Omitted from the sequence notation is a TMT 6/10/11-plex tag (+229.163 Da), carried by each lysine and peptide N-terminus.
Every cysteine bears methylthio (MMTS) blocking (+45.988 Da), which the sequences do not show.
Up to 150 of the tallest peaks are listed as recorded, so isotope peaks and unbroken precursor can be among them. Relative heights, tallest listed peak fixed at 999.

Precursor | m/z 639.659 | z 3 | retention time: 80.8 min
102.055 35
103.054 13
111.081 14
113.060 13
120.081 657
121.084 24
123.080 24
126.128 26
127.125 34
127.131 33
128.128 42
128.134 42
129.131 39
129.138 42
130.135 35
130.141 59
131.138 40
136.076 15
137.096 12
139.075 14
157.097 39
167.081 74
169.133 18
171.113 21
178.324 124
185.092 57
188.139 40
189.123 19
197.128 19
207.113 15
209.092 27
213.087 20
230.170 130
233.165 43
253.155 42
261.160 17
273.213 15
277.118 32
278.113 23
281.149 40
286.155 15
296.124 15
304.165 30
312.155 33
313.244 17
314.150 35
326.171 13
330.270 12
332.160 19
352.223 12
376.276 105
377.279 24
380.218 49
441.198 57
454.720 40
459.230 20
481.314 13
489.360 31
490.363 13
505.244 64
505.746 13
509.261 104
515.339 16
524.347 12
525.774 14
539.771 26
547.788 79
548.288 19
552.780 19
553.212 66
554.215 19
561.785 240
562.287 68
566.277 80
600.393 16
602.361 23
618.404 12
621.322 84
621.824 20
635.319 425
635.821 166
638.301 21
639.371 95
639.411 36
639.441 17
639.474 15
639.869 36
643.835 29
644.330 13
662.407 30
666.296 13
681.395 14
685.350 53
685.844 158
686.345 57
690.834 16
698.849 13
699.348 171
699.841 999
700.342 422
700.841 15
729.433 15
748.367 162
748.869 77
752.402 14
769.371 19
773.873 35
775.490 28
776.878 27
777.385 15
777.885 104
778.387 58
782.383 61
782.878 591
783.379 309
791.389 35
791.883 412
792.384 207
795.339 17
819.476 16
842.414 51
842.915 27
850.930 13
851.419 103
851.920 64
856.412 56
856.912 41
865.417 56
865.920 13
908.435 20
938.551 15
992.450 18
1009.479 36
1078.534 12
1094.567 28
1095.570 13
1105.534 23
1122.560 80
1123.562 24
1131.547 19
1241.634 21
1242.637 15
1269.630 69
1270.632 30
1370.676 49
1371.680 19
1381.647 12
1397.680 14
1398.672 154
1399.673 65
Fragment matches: 189.123 y2; 908.435 b5; 454.720 b5++; 1009.479 b6; 505.244 b6++; 1122.560 b7; 561.785 b7++; 1269.630 b8; 635.319 b8++; 1397.680 b9; 699.348 b9++; 791.389 b11++; 171.113 y2-H2O; 992.450 b6-NH3; 1105.534 b7-NH3; 552.780 b7-H2O++; 690.834 b9-NH3++; 782.383 b11-H2O++; 782.878 b11-NH3++; 856.412 b12-NH3++; 1094.567 a7; 1241.634 a8; 314.150 PSF-H2O internal; 332.160 PSF internal; 102.055 imm E; 120.081 imm F; 230.170 tag ion; 126.128 tag reporter; 127.125 tag reporter; 127.131 tag reporter; 128.128 tag reporter; 128.134 tag reporter; 129.131 tag reporter; 129.138 tag reporter; 130.135 tag reporter; 130.141 tag reporter; 131.138 tag reporter; 121.084 imm F iso1; 505.746 b6++ iso1; 562.287 b7++ iso1; 635.821 b8++ iso1; 783.379 b11-NH3++ iso1; 856.912 b12-NH3++ iso1; 1095.570 a7 iso1; 1123.562 b7 iso1; 1242.637 a8 iso1; 1270.632 b8 iso1
Matches:
- FRCPETLFQPSFIG 99%
PTMs: only the fixed ones
Elemental formula: C86[13C]4H134N19[15N]O22S2
Calculated mass: 1915.9528 Da
Intensity explained: 41%
Bonds covered: 7 of 13
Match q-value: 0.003
Measured neutral mass: 1915.955 Da
Specificity: one end was not made by the enzyme
Residues the ladder does not order: F1-E5, P10-S11, I13-G14

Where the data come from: The analysed material came from Mus musculus. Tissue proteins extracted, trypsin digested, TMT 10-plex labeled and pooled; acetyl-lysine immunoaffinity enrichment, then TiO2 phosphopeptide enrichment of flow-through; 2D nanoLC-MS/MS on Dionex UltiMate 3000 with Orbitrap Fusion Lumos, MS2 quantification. Protease for the digest: trypsin. Run on Orbitrap Fusion Lumos.